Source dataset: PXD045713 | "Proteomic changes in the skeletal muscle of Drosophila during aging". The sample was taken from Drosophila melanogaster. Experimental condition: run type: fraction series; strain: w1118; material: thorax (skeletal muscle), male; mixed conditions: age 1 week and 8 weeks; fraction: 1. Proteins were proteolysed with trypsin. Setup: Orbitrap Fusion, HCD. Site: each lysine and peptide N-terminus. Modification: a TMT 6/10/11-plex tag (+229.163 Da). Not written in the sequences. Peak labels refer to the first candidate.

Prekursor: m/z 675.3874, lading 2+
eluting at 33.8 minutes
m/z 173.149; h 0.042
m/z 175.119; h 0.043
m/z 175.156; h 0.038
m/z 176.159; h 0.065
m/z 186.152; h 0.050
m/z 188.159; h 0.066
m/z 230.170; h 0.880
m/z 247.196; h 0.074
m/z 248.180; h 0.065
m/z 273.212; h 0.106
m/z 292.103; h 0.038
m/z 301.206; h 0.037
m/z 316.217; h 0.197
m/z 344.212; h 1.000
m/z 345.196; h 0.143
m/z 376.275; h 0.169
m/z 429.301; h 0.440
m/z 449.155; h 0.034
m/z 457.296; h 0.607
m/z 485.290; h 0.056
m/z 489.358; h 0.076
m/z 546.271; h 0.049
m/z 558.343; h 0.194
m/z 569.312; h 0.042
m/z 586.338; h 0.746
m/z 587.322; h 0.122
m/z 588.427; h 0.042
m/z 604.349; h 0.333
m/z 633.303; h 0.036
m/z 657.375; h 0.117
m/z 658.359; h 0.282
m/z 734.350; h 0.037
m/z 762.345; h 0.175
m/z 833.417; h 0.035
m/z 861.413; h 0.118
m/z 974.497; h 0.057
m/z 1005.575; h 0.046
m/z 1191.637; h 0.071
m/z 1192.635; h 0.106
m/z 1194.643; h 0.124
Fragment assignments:
ion	m/z
y1+	376.275
y2+	489.358
y3+	588.427
y7+	1005.575
b1+	345.196
b3+	546.271
b4+	633.303
b5+	762.345
b6+	861.413
b7+	974.497
a5+	734.350
a6+	833.417
intact tag	230.170
Leading candidate: DSNSEVIK
Assignment confidence: very likely, 90%
Modified residues: only the fixed ones | Molecular formula: C52[13C]8H102N12[15N]2O20 | Calculated monoisotopic mass: 1348.7604 Da | Precursor mass error: -0.1 ppm | Bonds covered: 6 of 7 | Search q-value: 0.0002 | Measured neutral mass: 1348.760 Da | Order not shown by the fragments: S2-N3